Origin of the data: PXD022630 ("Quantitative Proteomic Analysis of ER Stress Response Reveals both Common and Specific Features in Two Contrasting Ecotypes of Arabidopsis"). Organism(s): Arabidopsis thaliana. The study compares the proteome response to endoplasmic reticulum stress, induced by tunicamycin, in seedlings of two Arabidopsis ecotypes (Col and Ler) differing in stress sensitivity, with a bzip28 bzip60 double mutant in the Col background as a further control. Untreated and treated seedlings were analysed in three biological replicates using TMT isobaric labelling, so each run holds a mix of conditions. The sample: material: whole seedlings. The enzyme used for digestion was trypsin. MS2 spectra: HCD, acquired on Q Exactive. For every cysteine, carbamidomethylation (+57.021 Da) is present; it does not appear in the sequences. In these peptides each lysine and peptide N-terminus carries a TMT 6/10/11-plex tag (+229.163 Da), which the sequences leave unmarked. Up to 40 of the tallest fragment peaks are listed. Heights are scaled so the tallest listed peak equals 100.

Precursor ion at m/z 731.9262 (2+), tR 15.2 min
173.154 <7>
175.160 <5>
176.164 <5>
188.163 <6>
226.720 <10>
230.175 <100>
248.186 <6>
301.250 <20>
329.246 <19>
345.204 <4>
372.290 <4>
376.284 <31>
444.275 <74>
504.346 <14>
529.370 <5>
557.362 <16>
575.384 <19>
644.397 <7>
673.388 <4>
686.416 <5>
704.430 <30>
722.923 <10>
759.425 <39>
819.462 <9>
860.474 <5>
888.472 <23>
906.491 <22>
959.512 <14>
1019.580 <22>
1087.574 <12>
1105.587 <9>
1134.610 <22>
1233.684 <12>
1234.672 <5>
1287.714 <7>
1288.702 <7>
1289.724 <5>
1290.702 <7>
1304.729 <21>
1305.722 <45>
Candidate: VDISDEAQK
P(correct): 0.99
Close rivals: none
Formula: C57[13C]8H109N13[15N]2O22
Monoisotopic mass: 1461.8081 Da
Explained intensity: 76%
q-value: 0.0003
Residues the ladder does not order: none
Annotation: tag ion (230.18), a1 (301.25), b1 (329.25), y1 (376.28), b2 (444.28), y2 (504.35), a3 (529.37), b3 (557.36), y3 (575.38), b4 (644.40), y4-H2O (686.42), y4 (704.43), prec-H2O^2 (722.92), b5 (759.43), y5 (819.46), a6 (860.47), b6 (888.47), y6 (906.49), b7 (959.51), y7 (1019.58), b8 (1087.57), y8 (1134.61)